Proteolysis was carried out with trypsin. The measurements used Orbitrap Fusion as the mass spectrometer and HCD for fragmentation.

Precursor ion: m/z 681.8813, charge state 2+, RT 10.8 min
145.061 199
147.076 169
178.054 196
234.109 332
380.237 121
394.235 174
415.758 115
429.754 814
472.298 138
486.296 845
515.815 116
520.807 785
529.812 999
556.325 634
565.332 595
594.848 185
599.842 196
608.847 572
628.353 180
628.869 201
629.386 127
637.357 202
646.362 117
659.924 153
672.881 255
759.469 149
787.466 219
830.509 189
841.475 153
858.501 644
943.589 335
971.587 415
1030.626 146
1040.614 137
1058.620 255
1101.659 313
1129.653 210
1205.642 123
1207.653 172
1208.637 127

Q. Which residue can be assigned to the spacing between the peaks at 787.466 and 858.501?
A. Taking the difference yields 71.035, in agreement with alanine (A), residue mass 71.037.

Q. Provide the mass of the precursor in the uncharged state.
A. Result 1361.748 Da; calc: (m/z − 1.00728) × 2.

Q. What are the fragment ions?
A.
147.08: y(2)
234.11: y(3)
787.47: b(6)
394.24: b(6)^2+
858.50: b(7)
429.75: b(7)^2+
971.59: b(8)
486.30: b(8)^2+
1058.62: b(9)
529.81: b(9)^2+
1129.65: b(10)
565.33: b(10)^2+
608.85: b(11)^2+
637.36: b(12)^2+
841.48: b(7)-17
1040.61: b(9)-18
520.81: b(9)-18^2+
556.33: b(10)-18^2+
599.84: b(11)-18^2+
628.35: b(12)-18^2+
759.47: a(6)
830.51: a(7)
943.59: a(8)
1030.63: a(9)
1101.66: a(10)
672.88: p-18^2+
145.06: int. GS

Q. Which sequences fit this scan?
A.
- [+229.1629]-RGSGTVALSASGA [very strong, 99%]

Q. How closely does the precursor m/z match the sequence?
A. Calc. m/z 681.8806, error +1.1 ppm.

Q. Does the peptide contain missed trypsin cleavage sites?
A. The enzyme failed to cut after R1, giving a count of 1.

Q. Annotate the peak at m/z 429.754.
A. The m/z 429.754 peak is b(7)^2+, meaning the first 7 residues (RGSGTVA), charge 2+.